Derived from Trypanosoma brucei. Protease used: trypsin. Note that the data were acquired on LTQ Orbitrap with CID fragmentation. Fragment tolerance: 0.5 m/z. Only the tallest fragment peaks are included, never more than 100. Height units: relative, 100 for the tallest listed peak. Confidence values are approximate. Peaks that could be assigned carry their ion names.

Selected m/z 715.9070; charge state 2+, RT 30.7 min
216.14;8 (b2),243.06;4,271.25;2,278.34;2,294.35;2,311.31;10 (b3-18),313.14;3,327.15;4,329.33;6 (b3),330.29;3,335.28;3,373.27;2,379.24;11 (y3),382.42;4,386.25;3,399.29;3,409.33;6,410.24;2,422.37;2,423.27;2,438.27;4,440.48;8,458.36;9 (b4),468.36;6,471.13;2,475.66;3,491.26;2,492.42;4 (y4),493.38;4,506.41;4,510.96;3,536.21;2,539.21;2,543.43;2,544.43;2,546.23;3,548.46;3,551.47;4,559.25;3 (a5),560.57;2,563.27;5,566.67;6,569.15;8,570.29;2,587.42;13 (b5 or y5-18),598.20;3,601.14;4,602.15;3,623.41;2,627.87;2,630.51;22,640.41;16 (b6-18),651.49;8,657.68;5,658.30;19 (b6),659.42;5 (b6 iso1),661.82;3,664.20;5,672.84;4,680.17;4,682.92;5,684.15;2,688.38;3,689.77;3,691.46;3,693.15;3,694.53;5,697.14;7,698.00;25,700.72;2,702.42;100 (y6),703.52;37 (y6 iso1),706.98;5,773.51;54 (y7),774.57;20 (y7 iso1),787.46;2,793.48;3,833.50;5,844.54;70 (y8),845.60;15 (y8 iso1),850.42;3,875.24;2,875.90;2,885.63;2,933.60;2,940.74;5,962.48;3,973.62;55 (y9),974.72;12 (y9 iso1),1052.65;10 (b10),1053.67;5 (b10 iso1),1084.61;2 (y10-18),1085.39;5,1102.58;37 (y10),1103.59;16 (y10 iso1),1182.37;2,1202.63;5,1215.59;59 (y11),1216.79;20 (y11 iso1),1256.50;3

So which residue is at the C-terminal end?
It is arginine (R).

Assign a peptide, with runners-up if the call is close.
* SKLEEAAPIIGFR | 0.99

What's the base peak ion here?
m/z 702.42 = y6; the last 6 residues (PIIGFR), charge 1+.

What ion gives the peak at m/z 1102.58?
The ion observed at m/z 1102.58 is y10. It represents the last 10 residues (EEAAPIIGFR), charge 1+.

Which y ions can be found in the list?
y3, y4, y6, y7, y8, y9, y10 and y11.